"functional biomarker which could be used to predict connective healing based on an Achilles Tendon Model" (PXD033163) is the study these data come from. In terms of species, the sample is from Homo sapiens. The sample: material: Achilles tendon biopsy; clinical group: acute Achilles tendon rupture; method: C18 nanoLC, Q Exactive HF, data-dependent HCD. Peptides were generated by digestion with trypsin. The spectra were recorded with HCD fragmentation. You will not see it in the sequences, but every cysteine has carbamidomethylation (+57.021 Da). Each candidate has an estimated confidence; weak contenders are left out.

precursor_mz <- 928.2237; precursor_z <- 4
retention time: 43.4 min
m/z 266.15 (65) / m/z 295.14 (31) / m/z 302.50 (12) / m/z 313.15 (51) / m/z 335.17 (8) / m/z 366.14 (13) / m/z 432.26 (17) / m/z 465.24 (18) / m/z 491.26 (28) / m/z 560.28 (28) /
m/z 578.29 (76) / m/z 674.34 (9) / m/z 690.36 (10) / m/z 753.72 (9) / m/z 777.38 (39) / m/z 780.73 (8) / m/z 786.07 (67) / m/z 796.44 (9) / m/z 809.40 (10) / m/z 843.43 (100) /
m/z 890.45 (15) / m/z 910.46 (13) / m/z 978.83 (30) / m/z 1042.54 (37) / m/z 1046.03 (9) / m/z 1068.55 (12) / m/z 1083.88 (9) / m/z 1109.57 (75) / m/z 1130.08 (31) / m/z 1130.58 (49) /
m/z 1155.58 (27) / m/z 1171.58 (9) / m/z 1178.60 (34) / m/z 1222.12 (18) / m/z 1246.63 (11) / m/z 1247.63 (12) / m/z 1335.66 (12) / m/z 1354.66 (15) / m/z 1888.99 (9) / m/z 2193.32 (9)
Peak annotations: 432.26 (y(4)+) | 796.44 (y(7)+ +QHV) | 266.15 (y(7)+++) | 1109.57 (y(10)+ +PSQ(+0.98)) | 1246.63 (y(11)+ +H) | 674.34 (y(12)++ +T) | 578.29 (y(16)+++) | 910.46 (y(17)++ +S) | 1046.03 (y(20)++ +GTL) | 1130.08 (y(22)++ +PA) | 753.72 (y(22)+++) | 1178.60 (y(23)++ +P) | 786.07 (y(23)+++) | 1222.12 (y(24)++ +S) | 465.24 (b(5)+) | 690.36 (b(7)+ +PQ) | 777.38 (b(8)+ +S) | 1042.54 (b(11)+ +PPA) | 1354.66 (b(14)+ +PQS) | 295.14 (int(PQS-H2O)) | 313.15 (int(PQS)) | 491.26 (int(PPAPQ)) | 1130.58 (y(22)++ 13C) | 1247.63 (y(11)+ 13C)
Rank 1: AQPPAPQSPPAPQSPPAGTLSGLSQTHPSQ(+0.98)QHVGLSR
Match probability: 80%
Also possible: AQPPAPQSPPAPQSPPAGTLSGLSQTHPSQQ(+0.98)HVGLSR - 5%
From protein: Latent-transforming growth factor beta-binding protein 2 (LTBP2, Q14767)
Location: 260-296
Species: Homo sapiens